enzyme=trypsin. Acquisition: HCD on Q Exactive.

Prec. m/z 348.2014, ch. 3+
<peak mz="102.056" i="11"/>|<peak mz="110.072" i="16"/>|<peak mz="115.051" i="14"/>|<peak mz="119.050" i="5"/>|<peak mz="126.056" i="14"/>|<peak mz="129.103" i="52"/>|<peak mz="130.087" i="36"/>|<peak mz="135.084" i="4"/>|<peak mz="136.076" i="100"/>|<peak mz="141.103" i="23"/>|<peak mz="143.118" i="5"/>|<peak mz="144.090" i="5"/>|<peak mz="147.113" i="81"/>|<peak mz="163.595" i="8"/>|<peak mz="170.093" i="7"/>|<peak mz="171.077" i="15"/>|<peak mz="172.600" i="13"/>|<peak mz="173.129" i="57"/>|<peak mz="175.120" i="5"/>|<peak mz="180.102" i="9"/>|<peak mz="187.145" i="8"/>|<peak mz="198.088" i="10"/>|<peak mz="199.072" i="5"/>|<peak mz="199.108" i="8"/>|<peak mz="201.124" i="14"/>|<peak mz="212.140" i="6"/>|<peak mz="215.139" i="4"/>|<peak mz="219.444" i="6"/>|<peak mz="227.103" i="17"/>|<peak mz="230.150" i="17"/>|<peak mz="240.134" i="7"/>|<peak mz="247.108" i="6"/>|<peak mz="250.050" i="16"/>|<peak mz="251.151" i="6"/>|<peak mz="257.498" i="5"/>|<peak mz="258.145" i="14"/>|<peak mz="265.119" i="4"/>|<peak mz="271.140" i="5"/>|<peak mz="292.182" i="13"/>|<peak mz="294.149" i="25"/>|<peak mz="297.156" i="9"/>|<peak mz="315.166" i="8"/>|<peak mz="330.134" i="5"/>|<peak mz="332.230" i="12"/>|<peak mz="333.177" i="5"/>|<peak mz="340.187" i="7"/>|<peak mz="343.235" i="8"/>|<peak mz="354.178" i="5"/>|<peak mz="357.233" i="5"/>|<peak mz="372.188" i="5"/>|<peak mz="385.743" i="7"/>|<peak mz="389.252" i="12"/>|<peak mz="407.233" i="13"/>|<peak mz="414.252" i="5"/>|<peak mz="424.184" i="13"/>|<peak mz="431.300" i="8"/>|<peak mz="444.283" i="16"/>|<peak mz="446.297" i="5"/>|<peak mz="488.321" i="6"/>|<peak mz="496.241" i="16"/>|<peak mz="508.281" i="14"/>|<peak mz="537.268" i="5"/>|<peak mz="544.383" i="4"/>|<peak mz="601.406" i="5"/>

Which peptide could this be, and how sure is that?
QSPELVK[+114.0429]K 0.99

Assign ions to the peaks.
102.056  immonium E
129.103  y1-H2O
130.087  y1-NH3
147.113  y1
198.088  b2-H2O
199.072  b2-NH3
340.187  int(PEL)
389.252  y2
414.252  y6^2
424.184  b4-H2O
488.321  y3
537.268  b5-H2O
601.406  y4